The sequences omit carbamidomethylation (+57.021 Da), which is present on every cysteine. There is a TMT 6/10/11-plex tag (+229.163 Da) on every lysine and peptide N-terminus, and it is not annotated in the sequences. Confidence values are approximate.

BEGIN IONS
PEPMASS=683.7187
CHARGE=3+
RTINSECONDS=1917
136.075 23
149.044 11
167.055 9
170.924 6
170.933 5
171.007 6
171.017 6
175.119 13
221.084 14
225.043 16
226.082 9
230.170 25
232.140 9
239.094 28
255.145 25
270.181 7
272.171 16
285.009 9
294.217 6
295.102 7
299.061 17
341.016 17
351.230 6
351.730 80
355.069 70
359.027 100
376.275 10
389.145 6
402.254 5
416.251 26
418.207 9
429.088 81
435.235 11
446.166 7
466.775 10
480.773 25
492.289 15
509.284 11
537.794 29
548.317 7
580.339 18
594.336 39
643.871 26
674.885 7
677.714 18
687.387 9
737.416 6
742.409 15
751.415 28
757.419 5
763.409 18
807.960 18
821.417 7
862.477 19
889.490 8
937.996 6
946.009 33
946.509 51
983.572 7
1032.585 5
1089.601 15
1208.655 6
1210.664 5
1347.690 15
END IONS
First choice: KDEEGGIVSQIYPR, 0.99
Mass error: +1.7 ppm
Cleavages seen: 13 of 13
Peak labels: 351.730: b2 2+ | 594.336: b7 2+ | 537.794: b6 2+ | 751.415: b10 2+ | 643.871: b8 2+ | 416.251: b3 2+ | 230.170: whole tag | 480.773: b4 2+ | 255.145: y2-NH3 | 136.075: imm Y | 862.477: y7 | 807.960: b11 2+ | 763.409: y6 | 677.714: prec-H2O 3+ | 272.171: y2 | 742.409: b10-H2O 2+ | 1347.690: y12 | 1089.601: y10 | 175.119: y1 | 435.235: y3 | 509.284: b5 2+ | 687.387: b9 2+ | 418.207: y3-NH3 | 889.490: b12 2+ | 270.181: int(GIV) | 548.317: y4 | 294.217: b1 2+ | 1032.585: y9

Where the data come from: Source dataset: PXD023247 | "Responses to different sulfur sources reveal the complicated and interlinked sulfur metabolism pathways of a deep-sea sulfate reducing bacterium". The origin of the sample is Oceanidesulfovibrio marinus. Conditions of this sample: run type: fraction series; strain: CS1; material: cells. Digested with trypsin. Instrument and fragmentation method: Q Exactive Plus, HCD.